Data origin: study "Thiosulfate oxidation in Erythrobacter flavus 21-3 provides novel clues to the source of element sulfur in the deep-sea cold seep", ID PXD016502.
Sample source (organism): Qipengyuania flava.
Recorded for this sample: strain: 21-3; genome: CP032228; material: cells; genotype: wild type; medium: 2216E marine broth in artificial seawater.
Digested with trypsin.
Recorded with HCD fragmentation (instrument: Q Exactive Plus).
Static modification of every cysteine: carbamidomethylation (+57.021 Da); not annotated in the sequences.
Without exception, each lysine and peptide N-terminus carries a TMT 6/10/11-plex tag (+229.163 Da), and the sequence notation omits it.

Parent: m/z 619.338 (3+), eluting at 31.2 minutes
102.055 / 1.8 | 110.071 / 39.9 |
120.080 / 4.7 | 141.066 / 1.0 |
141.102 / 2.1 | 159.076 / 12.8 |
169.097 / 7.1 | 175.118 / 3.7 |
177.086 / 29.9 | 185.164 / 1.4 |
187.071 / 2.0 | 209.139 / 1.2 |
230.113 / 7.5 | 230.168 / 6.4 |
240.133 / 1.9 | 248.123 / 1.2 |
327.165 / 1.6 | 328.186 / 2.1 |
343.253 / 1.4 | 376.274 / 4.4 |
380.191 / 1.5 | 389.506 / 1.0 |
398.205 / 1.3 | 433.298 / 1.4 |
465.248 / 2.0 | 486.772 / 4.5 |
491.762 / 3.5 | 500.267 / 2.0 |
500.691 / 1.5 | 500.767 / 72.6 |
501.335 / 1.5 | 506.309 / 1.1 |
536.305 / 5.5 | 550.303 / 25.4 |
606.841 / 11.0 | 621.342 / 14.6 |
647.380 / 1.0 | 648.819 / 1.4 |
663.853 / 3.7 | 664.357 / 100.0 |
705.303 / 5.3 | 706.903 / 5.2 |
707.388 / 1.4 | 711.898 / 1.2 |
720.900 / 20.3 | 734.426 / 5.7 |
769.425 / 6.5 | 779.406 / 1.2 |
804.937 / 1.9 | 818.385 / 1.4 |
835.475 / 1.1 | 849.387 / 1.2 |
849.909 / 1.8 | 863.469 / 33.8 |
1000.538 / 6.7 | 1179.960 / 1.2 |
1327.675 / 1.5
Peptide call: IYDIEHVLDLPAASA
Match probability: 99%
Modifications: only the fixed ones
Molecular formula: C82[13C]4H135N18[15N]O26
Theoretical neutral mass: 1854.9930 Da
Explained intensity: 86%
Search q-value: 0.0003
Protein: Amidohydrolase (D0Y83_10105, A0A5P6NC76)
Protein positions: 339-353
Organism: Qipengyuania flava
Precursor neutral mass: 1854.992 Da
Order taken from the database: Y2-D3, S14-A15
Peak assignments: 177.09 is y2 +SA, 248.12 is y3 +A, 343.25 is b1 +I, 621.34 is b3 +YD, 734.43 is b4 +I, 863.47 is b5 +E, 500.77 is b6²⁺ +H, 550.30 is b7²⁺ +V, 606.84 is b8²⁺ +L, 664.36 is b9²⁺ +D, 720.90 is b10²⁺ +L, 769.43 is b11²⁺ +P, 804.94 is b12²⁺ +A, 159.08 is y2-H2O, 230.11 is y3-H2O, 398.21 is y5-H2O, 491.76 is b6-H2O²⁺, 711.90 is b10-H2O²⁺, 835.48 is a5, 141.10 is internal PA-CO, 169.10 is internal PA, 240.13 is internal PAA, 327.17 is internal PAAS, 328.19 is internal VLD, 380.19 is internal IEH, 465.25 is internal HVLD, 102.06 is imm(E), 110.07 is imm(H), 230.17 is cleaved tag